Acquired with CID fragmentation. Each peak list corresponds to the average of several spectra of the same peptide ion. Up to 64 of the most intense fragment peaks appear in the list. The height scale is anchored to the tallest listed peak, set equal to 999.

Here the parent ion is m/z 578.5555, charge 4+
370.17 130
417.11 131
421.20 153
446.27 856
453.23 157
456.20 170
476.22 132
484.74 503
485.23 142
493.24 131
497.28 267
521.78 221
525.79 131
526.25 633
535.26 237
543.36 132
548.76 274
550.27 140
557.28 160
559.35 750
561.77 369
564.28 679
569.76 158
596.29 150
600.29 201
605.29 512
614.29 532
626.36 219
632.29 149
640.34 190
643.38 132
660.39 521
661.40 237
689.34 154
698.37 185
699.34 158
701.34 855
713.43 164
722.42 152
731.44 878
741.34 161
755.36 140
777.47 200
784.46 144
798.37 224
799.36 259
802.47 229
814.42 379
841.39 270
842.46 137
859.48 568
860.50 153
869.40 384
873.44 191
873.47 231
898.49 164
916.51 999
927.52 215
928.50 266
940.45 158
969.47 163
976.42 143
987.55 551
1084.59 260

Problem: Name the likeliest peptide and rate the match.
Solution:
1. RKPDEN[Deamidated]GAVTASPAGGAATLGLTR: almost certain

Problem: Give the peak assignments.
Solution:
ion	m/z
DEN[Deamidated]G internal	417.11
y4	446.27
b9-NH3 2+	476.22
b9 2+	484.74
b4	497.28
b10-H2O 2+	526.25
b10 2+	535.26
y5	559.35
b11-H2O 2+	561.77
b12-H2O 2+	605.29
b12 2+	614.29
y6-NH3	643.38
y6	660.39
y6 isotope	661.40
b14-H2O 2+	689.34
y7-H2O	713.43
y7	731.44
b6	741.34
b16 2+	755.36
y8-H2O	784.46
b7	798.37
y8	802.47
y9-NH3	842.46
y9	859.48
b8	869.40
y10-H2O	898.49
y10	916.51
y11	987.55
y12	1084.59

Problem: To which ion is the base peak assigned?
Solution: m/z 916.51 corresponds to y10, i.e. the last 10 residues (GGAATLGLTR), charge 1+.

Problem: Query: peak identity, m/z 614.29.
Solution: The m/z 614.29 peak is b12 2+, meaning the first 12 residues (RKPDENGAVTAS), charge 2+.